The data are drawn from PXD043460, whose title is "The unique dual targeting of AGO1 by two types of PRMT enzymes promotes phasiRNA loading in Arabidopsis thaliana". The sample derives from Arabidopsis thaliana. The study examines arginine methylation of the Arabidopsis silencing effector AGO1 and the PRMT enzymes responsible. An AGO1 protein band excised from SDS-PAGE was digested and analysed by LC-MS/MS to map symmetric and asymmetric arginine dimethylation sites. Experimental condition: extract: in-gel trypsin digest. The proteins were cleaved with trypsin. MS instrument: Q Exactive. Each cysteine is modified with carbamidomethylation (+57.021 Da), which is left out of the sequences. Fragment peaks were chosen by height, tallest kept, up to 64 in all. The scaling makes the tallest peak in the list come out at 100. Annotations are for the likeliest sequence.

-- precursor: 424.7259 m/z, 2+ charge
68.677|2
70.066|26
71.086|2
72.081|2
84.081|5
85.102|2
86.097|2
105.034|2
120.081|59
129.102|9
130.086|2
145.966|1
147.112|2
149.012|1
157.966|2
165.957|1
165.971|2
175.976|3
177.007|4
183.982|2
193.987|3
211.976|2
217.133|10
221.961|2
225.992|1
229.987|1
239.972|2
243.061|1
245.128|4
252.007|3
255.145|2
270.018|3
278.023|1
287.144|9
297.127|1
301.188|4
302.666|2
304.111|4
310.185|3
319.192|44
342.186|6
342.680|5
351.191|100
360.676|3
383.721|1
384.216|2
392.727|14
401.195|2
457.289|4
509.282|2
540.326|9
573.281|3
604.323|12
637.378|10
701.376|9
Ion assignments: y6(2+) 351.191, imm(F) 120.081, y6-CH4SO(2+) 319.192, imm(P) 70.066, parent-CH4SO(2+) 392.727, y5 604.323, y6-CH4SO 637.378, a2 217.133, y5-CH4SO 540.326, y6 701.376, y1-H2O 129.102, imm(K-NH3) 84.081, y6-NH3(2+) 342.680, b2 245.128, y4 457.289, y3 301.188, y1 147.112, PM[Oxidation]R internal 401.195, y1-NH3 130.086, y5(2+) 302.666
Ranked matches: {"FPM[Oxidation]RPGK": 0.98}
Modifications: oxidation on M3; Theoretical neutral mass: 847.4374 Da; Precursor error: -0.2 ppm; Share of listed intensity explained: 80%; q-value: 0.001; Order taken from the database: P5-G6